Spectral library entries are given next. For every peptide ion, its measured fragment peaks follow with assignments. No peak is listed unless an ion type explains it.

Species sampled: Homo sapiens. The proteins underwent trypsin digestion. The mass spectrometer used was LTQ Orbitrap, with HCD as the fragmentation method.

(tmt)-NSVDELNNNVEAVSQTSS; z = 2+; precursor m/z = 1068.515
193.082  13 (y2)
276.120  13 (y3-H2O)
294.130  29 (y3)
299.136  30 (internal-SQT-H2O)
300.155  20 (internal-VEA)
317.146  56 (internal-SQT)
343.137  11 (internal-NNN)
344.214  15 (b1)
404.179  32 (y4-H2O)
414.202  9 (internal-NVEA)
431.245  16 (b2)
491.210  26 (y5-H2O)
502.320  10 (a3)
509.224  12 (y5)
530.315  55 (b3)
645.341  75 (b4)
774.384  100 (b5)
887.469  82 (b6)
1001.511  46 (b7)
1115.555  24 (b8)
1229.600  29 (b9)
1328.668  13 (b10)
Assignment confidence: secure